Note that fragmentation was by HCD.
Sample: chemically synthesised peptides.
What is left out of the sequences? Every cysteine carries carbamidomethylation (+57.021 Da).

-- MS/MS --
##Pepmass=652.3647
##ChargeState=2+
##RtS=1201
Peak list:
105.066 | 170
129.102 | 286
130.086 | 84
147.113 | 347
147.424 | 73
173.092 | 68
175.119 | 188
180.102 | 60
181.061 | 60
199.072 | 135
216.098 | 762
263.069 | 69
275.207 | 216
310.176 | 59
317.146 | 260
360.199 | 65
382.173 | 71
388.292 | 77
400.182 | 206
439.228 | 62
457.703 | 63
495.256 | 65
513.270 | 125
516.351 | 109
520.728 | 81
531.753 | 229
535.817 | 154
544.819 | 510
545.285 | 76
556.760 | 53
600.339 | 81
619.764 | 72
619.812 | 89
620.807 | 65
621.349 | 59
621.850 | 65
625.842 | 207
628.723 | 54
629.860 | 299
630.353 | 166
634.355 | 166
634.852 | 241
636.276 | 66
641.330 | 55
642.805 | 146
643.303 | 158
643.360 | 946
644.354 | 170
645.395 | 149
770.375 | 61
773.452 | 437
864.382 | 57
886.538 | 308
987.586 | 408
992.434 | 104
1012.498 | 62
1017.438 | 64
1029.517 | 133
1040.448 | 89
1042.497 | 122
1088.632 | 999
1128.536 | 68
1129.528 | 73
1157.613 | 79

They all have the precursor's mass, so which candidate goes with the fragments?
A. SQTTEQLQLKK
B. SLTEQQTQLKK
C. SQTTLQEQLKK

SQTTLQEQLKK, option C. b and y ions matched: 12 for A, 6 for B and 14 for C.

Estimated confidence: almost certain, 99%
Explained peaks:
- 129.102: y1-H2O
- 130.086: y1-NH3
- 147.113: y1
- 199.072: b2-NH3
- 216.098: b2
- 275.207: y2
- 317.146: b3
- 388.292: y3
- 400.182: b4-H2O
- 513.270: b5-H2O
- 516.351: y4
- 535.817: y9-H2O++
- 544.819: y9++
- 600.339: y10-NH3++
- 641.330: b6-H2O
- 643.360: precursor-H2O++
- 645.395: y5
- 770.375: b7-H2O
- 773.452: y6
- 886.538: y7
- 987.586: y8
- 1012.498: b9-NH3
- 1029.517: b9
- 1088.632: y9
- 1157.613: b10